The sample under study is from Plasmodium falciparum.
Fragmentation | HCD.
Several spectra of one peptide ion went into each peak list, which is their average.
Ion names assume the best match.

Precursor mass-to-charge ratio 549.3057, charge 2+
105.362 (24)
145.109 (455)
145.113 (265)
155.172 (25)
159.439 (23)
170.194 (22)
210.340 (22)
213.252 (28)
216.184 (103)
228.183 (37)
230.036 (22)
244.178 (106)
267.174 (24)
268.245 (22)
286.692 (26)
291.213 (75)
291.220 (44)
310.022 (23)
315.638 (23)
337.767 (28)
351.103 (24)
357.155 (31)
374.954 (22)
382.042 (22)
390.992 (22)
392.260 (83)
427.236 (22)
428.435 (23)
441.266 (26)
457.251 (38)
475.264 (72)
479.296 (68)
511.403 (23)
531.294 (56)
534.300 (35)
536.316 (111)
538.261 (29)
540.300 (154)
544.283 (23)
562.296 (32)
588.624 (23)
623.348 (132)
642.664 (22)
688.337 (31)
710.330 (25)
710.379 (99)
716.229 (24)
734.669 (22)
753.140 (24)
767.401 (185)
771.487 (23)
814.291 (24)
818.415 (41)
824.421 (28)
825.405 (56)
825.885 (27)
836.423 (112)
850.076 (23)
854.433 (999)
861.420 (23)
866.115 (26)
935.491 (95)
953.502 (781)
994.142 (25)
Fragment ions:
mz,ion
291.213,y1 +K[+144.1021]
392.260,y2 +T
479.296,y3 +S
536.316,y4 +G
623.348,y5 +S
710.379,y6 +S
767.401,y7 +G
854.433,y8 +S
244.178,b1 +[+144.1021]-V
475.264,b4 +SGS
562.296,b5 +S
836.423,y8-H2O
457.251,b4-H2O
544.283,b5-H2O
688.337,b7-H2O
216.184,a1
534.300,a5
540.300,p-H2O 2+
145.109,cleaved tag
Match: [+144.1021]-VSGSSGSTK[+144.1021] - 0.99
Chemical formula: C39[13C]6H80N12[15N]2O17
Cleavages seen: 8 of 8
From protein: Merozoite surface protein 1 (MSP1, Q8I0U8)
Protein positions: 1264-1272
Stretches of unproven order: none